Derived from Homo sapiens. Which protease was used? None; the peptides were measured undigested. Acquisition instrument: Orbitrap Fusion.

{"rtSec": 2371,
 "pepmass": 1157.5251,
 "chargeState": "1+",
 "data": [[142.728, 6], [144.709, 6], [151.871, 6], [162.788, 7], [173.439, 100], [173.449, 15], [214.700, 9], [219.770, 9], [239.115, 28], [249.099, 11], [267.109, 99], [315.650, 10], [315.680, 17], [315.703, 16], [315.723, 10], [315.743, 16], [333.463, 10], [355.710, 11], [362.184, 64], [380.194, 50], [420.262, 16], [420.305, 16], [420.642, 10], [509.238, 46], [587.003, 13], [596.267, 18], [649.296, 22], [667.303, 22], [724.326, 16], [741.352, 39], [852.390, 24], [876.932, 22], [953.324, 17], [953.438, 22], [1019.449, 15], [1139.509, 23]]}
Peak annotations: 649.30 y(6); 267.11 b(2); 380.19 b(3); 509.24 b(4); 596.27 b(5); 667.30 b(6); 724.33 b(7); 852.39 b(8); 953.44 b(9); 239.12 a(2); 1139.51 p-H2O
Candidates: {"HEIESAGQTW": "99%"}
Calculated mass: 1156.5149 Da; Precursor error: +2.5 ppm; Protein match: Periphilin-1 (PPHLN1, Q8NEY8); Location: 339-348; Protein's organism: Homo sapiens; Observed mass: 1156.518 Da; Residues whose order the peaks leave open: H1-E2